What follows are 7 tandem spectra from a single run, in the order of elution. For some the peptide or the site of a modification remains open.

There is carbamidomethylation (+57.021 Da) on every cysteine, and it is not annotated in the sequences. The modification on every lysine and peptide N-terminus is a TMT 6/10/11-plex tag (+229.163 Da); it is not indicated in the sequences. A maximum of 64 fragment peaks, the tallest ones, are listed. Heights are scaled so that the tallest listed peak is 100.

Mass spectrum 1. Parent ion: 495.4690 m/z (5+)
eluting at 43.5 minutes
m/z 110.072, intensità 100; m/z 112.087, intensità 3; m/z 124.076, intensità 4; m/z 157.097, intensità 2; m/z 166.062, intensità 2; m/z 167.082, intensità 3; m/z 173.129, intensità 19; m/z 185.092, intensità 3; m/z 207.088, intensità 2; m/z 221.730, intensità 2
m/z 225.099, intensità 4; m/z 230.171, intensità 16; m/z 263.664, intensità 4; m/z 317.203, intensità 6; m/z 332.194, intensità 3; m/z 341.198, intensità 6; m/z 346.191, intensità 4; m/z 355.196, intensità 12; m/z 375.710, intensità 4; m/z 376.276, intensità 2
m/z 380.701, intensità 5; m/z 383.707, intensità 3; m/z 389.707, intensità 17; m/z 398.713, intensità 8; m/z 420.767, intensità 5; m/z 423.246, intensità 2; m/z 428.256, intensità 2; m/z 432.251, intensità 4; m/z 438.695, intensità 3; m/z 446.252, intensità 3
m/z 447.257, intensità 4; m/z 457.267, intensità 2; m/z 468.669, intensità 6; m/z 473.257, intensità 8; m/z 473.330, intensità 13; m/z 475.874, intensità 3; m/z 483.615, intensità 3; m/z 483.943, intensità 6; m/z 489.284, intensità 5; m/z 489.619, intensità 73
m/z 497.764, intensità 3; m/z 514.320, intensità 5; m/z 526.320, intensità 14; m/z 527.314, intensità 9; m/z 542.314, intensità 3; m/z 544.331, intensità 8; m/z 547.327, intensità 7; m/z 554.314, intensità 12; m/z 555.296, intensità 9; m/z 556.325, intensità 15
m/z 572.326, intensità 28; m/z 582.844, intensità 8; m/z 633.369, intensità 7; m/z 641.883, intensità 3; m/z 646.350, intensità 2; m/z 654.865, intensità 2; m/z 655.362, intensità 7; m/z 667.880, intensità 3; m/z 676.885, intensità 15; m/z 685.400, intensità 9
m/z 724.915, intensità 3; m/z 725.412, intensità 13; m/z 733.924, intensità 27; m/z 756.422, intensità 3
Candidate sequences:
- SSS[Phospho]VHSIPSTANRPNRPK - uncertain, 50%
- SS[Phospho]SVHSIPSTANRPNRPK - uncertain, 45%
Protein's organism: Mus musculus
Explained peaks for the first candidate:
110.072,H immonium
112.087,R-NH3 immonium
157.097,int. PS-CO
167.082,int. PS-H2O
185.092,int. PS
207.088,int. HS-H2O
225.099,int. HS
230.171,whole tag
317.203,b1+
355.196,b5-H3PO4++
376.276,y1+
398.713,b6-H3PO4++
420.767,y5++
428.256,y9+++
438.695,b6-H2O++
457.267,y10+++
473.257,b3-H3PO4+
473.330,y2+
475.874,precursor-H3PO4^5
489.619,y11+++
527.314,y12+++
547.327,y7-NH3++
556.325,y13+++
572.326,b4-H3PO4+
582.844,y8-NH3++
633.369,y9-NH3++
641.883,y9++
676.885,y10-NH3++
685.400,y10++
724.915,y11-H2O++
725.412,y11-NH3++
733.924,y11++

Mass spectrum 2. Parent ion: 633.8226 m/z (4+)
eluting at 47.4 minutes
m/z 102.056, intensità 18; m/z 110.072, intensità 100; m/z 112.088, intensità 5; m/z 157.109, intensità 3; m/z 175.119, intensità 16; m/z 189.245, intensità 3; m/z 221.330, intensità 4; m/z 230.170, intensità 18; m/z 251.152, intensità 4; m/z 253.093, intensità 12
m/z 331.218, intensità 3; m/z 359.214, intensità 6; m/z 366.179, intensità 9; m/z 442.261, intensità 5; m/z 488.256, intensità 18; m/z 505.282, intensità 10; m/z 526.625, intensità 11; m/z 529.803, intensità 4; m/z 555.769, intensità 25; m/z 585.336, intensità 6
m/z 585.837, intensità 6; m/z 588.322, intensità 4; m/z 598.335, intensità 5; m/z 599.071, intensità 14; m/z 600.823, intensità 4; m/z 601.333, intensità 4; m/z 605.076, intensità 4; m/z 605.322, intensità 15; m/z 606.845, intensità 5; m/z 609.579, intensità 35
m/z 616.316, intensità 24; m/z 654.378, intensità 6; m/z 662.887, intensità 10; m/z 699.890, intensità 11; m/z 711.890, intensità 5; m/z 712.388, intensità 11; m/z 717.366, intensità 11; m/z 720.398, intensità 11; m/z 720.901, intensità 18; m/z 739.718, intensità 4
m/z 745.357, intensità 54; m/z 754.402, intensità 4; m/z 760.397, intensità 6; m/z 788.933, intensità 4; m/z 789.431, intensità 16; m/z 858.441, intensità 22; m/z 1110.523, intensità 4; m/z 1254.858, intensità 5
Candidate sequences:
- EEQELHDIHSTRS[Phospho]KER - uncertain, 40%
- EEQELHDIHS[Phospho]TRSKER - outside chance, 35%
- EEQELHDIHST[Phospho]RSKER - outside chance, 20%
Protein's organism: Mus musculus
Explained peaks for the first candidate:
102.056,E immonium
110.072,H immonium
112.088,R-NH3 immonium
157.109,y1-H2O+
175.119,y1+
230.170,whole tag
251.152,int. LH
253.093,int. HD
331.218,y3++
359.214,b1+
366.179,int. LHD
488.256,b2+
555.769,b7++
588.322,a3+
616.316,b3+
662.887,y9-H3PO4++
717.366,a4+
720.398,y10-H3PO4++
720.901,y10-H3PO4++ 13C
745.357,b4+
788.933,y11-H3PO4++
858.441,b5+
1110.523,b7+

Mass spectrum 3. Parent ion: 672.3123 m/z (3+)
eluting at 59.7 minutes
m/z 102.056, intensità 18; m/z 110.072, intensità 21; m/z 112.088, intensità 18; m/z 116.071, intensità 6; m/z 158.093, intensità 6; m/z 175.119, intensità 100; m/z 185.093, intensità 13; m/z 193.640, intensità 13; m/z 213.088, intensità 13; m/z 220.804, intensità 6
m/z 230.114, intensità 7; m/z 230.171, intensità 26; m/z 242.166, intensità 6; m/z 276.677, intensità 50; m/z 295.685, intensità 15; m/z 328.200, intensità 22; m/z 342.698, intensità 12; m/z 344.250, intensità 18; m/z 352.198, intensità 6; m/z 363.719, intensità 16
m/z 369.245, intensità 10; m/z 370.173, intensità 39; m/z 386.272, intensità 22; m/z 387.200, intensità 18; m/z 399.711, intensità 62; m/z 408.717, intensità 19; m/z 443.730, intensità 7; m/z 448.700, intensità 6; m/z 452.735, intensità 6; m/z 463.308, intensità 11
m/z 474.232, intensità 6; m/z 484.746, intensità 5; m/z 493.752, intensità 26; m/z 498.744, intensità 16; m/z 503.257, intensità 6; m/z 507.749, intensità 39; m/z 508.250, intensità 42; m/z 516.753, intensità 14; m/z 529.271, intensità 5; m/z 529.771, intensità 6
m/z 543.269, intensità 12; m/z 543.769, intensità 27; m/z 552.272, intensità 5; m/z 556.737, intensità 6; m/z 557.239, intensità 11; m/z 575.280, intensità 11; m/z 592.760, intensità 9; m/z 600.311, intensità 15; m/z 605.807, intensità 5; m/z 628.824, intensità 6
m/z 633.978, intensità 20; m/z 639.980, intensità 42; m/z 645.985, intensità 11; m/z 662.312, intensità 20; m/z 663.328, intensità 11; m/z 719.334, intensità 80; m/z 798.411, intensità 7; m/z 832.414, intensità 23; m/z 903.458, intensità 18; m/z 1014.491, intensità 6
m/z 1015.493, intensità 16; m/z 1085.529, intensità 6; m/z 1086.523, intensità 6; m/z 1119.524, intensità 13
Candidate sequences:
- RPS[Phospho]MDSEALGSTSPDR - secure, 99%
Backbone bonds with an ion: 12 of 15; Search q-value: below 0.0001; Protein's organism: Mus musculus
Explained peaks:
102.056,E immonium
112.088,R-NH3 immonium
158.093,y1-NH3+
175.119,y1+
185.093,int. SP
193.640,b1++
213.088,int. PD
230.171,whole tag
242.166,b2++
276.677,b3-H3PO4++
370.173,y3-NH3+
386.272,b1+
387.200,y3+
399.711,b5-H3PO4++
448.700,b5++
474.232,y4+
507.749,b7-H3PO4++
508.250,b7-H3PO4++ 13C
516.753,y10++
543.269,b8-H3PO4++
556.737,b7++
575.280,y5+
662.312,y6+
719.334,y7+
798.411,b5-H3PO4+
832.414,y8+
903.458,y9+
1014.491,b7-H3PO4+
1085.529,b8-H3PO4+
1086.523,b8-H3PO4+ 13C
1119.524,y11+

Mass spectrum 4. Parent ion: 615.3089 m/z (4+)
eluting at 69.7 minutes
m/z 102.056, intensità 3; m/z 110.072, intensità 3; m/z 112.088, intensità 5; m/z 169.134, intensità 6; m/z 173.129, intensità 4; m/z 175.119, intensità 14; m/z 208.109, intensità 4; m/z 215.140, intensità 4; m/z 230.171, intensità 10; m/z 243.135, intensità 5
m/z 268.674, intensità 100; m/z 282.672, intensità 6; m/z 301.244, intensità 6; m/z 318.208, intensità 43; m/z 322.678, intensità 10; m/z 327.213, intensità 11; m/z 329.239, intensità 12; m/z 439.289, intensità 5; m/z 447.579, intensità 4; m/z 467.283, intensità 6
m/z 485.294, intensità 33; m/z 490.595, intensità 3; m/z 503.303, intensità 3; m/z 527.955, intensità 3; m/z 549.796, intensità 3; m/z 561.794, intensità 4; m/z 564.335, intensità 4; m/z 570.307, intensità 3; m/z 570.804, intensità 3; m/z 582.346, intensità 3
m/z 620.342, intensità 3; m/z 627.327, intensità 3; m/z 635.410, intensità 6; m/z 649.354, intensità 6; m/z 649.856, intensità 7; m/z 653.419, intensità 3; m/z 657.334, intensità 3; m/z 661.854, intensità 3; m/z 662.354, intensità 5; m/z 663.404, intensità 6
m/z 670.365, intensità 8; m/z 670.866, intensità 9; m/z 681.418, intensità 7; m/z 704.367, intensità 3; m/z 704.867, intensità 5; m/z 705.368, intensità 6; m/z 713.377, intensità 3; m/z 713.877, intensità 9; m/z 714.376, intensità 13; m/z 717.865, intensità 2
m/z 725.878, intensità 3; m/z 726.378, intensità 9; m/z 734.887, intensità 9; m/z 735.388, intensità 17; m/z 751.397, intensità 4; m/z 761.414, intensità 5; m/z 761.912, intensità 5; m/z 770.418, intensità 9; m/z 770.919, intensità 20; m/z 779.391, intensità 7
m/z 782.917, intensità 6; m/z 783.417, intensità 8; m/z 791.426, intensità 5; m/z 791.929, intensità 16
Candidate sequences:
- VSS[Phospho]PVLETVQQRT[Phospho]PSRER - favoured, 75%
- VS[Phospho]SPVLETVQQRT[Phospho]PSRER - outside chance, 15%
Protein's organism: Mus musculus
Explained peaks for the first candidate:
102.056,E immonium
112.088,R-NH3 immonium
175.119,y1+
230.171,whole tag
301.244,a1+
322.678,y5++
329.239,b1+
485.294,b3-H3PO4+
570.307,y9-H3PO4++
570.804,y9-H3PO4++ 13C
582.346,b4-H3PO4+
627.327,y5-NH3+
670.365,y11-H3PO4++
670.866,y11-H3PO4++ 13C
681.418,b5-H3PO4+
734.887,y12-H3PO4++
751.397,a5+
779.391,b5+
791.426,y13-H3PO4++

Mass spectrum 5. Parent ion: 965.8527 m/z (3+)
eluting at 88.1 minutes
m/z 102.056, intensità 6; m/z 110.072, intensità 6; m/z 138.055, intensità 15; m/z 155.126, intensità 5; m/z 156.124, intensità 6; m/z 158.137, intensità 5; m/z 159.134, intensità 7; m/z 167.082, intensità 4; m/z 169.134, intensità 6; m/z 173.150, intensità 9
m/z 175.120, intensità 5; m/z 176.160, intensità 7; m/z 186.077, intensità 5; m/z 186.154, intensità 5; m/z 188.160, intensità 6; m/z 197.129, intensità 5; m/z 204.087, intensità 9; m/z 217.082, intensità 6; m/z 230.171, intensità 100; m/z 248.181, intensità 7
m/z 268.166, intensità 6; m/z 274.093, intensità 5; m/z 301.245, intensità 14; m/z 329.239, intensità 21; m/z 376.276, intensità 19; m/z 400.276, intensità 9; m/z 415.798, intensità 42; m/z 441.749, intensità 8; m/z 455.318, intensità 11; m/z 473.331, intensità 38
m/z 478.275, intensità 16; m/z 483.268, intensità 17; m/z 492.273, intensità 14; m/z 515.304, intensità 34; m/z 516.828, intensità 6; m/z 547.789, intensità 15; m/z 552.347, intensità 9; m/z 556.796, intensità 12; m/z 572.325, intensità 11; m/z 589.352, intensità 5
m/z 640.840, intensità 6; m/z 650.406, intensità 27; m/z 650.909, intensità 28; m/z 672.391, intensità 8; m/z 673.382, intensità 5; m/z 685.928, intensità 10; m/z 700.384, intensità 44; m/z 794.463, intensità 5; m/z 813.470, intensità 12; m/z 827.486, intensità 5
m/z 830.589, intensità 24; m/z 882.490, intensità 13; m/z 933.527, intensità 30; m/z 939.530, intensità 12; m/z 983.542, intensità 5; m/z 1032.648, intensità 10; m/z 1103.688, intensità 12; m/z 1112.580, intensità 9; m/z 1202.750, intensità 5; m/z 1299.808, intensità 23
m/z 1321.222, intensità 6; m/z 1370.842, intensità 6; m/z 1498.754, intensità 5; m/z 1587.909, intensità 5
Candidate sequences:
- VADGQIS[Phospho]TEVSEAPVASDKPK - probable, 85%
- VADGQIST[Phospho]EVSEAPVASDKPK - outside chance, 10%
Backbone bonds with an ion: 14 of 20; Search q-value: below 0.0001
Explained peaks for the first candidate:
102.056,E immonium
169.134,int. PV-CO
197.129,int. PV
217.082,int. SE
230.171,whole tag
268.166,int. APV
301.245,a1+
329.239,b1+
376.276,y1+
400.276,b2+
415.798,y3++
455.318,y2-H2O+
473.331,y2+
515.304,b3+
516.828,y5++
552.347,y6++
572.325,b4+
650.406,y8++
650.909,y8++ 13C
672.391,a5+
685.928,y9++
700.384,b5+
813.470,b6+
827.486,int. PVASDK
830.589,y3+
882.490,b7-H3PO4+
983.542,b8-H3PO4+
1032.648,y5+
1103.688,y6+
1112.580,b9-H3PO4+
1202.750,y7+
1299.808,y8+
1370.842,y9+
1498.754,b13-H3PO4+

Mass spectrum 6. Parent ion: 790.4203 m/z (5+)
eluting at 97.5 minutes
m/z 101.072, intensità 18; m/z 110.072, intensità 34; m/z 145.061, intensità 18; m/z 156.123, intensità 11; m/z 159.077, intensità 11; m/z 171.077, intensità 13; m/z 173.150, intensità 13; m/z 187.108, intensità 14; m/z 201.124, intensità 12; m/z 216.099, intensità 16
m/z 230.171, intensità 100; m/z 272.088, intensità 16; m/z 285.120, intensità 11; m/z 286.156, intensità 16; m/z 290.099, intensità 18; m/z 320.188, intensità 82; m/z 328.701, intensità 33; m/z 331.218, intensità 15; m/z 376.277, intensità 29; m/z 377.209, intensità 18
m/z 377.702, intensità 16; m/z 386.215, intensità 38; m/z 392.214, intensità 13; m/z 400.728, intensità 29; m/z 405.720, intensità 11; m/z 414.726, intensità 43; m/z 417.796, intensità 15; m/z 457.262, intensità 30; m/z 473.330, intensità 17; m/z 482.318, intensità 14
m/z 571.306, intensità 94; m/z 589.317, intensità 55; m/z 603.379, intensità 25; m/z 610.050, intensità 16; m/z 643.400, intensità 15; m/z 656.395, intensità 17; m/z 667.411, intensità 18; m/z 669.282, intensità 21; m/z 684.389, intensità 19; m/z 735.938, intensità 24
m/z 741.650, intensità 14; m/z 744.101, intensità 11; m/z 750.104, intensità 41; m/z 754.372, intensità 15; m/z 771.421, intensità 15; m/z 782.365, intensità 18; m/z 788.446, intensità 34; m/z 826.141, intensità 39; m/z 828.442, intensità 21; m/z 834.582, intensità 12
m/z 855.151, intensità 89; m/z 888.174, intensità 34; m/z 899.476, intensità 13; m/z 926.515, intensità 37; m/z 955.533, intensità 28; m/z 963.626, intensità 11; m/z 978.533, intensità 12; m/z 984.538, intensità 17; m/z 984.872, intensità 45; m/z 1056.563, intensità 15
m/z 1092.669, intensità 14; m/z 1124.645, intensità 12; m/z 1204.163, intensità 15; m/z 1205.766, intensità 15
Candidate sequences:
- TGS[Phospho]NISGASSDVSLDEQYKHQLEETKK - probable, 95%
Backbone bonds with an ion: 19 of 26; Protein's organism: Mus musculus
Explained peaks:
101.072,Q immonium
110.072,H immonium
145.061,int. SG
159.077,int. AS
187.108,int. VS
201.124,int. IS
216.099,int. SGA
230.171,whole tag
272.088,int. SSD-H2O
290.099,int. SSD
331.218,b1+
376.277,y1+
417.796,y3++
457.262,b3-H3PO4+
482.318,y4++
571.306,b4-H3PO4+
603.379,y6++
610.050,y9+++
667.411,y7++
669.282,b4+
684.389,b5-H3PO4+
735.938,y8++
750.104,y12+++
754.372,a5+
771.421,b6-H3PO4+
782.365,b5+
788.446,y13+++
826.141,y14+++
828.442,b7-H3PO4+
834.582,y3+
855.151,y15+++
888.174,y16+++
899.476,b8-H3PO4+
926.515,y17+++
955.533,y18+++
963.626,y4+
984.538,y19+++
984.872,y19+++ 13C
1092.669,y5+
1124.645,y12++

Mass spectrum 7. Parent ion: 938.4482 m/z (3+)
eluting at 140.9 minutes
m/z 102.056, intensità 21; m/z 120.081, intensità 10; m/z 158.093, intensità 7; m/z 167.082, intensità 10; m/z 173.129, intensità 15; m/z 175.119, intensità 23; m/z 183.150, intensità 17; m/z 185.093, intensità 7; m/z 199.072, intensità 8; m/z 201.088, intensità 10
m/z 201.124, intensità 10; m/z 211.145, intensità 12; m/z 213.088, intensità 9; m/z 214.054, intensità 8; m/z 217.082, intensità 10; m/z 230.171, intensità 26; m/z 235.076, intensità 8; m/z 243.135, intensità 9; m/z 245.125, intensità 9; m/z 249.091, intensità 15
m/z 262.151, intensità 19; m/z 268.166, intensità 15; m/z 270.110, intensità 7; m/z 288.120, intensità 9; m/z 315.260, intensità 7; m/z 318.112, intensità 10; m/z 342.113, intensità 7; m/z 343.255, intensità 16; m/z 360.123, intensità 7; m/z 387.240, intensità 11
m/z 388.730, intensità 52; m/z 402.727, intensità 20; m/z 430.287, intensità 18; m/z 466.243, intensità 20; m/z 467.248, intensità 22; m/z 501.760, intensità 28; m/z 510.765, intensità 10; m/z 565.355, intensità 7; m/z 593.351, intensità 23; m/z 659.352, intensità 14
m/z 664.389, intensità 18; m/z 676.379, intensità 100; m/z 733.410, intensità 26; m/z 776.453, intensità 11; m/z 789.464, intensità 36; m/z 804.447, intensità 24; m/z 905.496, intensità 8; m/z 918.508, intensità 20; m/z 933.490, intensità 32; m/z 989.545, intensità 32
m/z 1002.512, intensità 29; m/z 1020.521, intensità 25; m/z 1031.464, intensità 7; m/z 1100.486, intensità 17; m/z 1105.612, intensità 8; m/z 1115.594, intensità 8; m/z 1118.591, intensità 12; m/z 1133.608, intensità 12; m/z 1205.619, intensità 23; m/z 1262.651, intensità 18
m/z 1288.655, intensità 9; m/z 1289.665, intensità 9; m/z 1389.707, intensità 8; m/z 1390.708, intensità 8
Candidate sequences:
- LSYAS[Phospho]AESLETM[Oxidation]SEAELPLGFSR - secure, 99%
Backbone bonds with an ion: 14 of 22; Protein's organism: Mus musculus
Explained peaks:
102.056,E immonium
120.081,F immonium
158.093,y1-NH3+
173.129,int. SL-CO
175.119,y1+
183.150,int. LP-CO
199.072,int. ES-H2O
201.088,int. AE
201.124,int. SL
211.145,int. LP
217.082,int. ES
230.171,whole tag
235.076,int. M[Oxidation]S
243.135,int. LE
245.125,y2-NH3+
249.091,int. TM[Oxidation]
262.151,y2+
268.166,int. PLG
270.110,int. AES-H2O
288.120,int. AES
315.260,a1+
343.255,b1+
430.287,b2+
466.243,y4+
565.355,a3+
593.351,b3+
659.352,y6-NH3+
664.389,b4+
676.379,y6+
733.410,b5-H3PO4+
789.464,y7+
804.447,b6-H3PO4+
918.508,y8+
933.490,b7-H3PO4+
989.545,y9+
1020.521,b8-H3PO4+
1031.464,b7+
1100.486,b8-H2O+
1118.591,y10+
1133.608,b9-H3PO4+
1205.619,y11+
1262.651,b10-H3PO4+
1288.655,y12-CH4SO+
1289.665,y12-CH4SO+ 13C
1389.707,y13-CH4SO+
1390.708,y13-CH4SO+ 13C

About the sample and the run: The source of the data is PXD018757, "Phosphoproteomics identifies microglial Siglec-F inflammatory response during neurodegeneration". The sample material stems from Mus musculus. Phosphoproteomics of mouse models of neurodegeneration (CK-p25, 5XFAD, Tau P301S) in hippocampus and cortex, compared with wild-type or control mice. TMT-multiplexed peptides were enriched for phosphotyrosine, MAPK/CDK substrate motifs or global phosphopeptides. Sample details: method: TMT labelled, phosphopeptide enrichment, LC-MS/MS. The protease here was trypsin. The technique used to fragment the peptides was HCD.